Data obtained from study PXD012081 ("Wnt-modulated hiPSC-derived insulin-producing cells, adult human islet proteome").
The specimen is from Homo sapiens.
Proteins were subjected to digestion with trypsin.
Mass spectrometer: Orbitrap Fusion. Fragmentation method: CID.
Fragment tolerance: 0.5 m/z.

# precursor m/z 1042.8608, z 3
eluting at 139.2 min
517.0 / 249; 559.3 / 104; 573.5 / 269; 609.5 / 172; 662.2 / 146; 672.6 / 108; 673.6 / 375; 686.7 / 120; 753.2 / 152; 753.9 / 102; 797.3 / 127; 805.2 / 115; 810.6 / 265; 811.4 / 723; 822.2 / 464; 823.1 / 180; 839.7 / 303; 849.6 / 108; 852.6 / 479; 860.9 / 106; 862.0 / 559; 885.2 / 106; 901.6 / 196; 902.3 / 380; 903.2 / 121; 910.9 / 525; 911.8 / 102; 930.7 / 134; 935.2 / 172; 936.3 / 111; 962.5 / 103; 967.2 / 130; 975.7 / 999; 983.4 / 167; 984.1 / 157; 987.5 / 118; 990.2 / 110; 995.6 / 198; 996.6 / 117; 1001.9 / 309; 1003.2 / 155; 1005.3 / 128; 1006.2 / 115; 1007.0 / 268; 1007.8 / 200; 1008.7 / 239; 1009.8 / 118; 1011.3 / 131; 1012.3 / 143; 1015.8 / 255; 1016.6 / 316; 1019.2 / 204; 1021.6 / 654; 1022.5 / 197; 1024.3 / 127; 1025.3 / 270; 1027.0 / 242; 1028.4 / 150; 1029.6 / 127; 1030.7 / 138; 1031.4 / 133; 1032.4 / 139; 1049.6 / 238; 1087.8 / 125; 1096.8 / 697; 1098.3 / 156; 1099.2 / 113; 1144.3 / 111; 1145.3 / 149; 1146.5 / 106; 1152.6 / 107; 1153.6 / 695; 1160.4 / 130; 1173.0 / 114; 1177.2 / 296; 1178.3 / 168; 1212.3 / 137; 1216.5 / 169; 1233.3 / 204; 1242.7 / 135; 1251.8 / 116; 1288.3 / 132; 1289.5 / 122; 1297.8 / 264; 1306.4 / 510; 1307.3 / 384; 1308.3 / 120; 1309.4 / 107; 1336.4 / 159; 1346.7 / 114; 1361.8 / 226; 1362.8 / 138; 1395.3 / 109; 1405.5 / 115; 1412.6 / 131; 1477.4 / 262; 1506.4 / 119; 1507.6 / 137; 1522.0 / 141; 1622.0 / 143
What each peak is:
662.2,y5
822.2,y6 +C[+57.0215]
935.2,y7 +I
1177.2,y9 +QN
1306.4,y10 +E
1405.5,y11 +V
1506.4,y12 +T
753.9,y12^2
811.4,y13^2 +D
573.5,b6^2
673.6,b8^2 +AE
910.9,b12^2
975.7,b13^2 +E
1096.8,b15^2 +QN
1233.3,b17^2 +IC[+57.0215]
1361.8,b19^2 +QE
805.2,y6-NH3
559.3,a1
517.0,b5^2 or y4-NH3
823.1,y6 iso1
936.3,y7 iso1
1178.3,y9 iso1
1307.3,y10 iso1
Sequences that fit:
- [+229.1629]-K[+229.1629]VQAFLAEC[+57.0215]DTVEQNIC[+57.0215]QETER (prob. 99%)
Molecular formula: C126[13C]8H218N34[15N]2O45S2
Calculated monoisotopic mass: 3125.5527 Da
Cleavages seen: 11 of 21
Taxon: Homo sapiens
Neutral mass: 3125.561 Da
Stretches of unproven order: K1-L6, A7-E8, Q14-N15, Q18-E19, T20-R22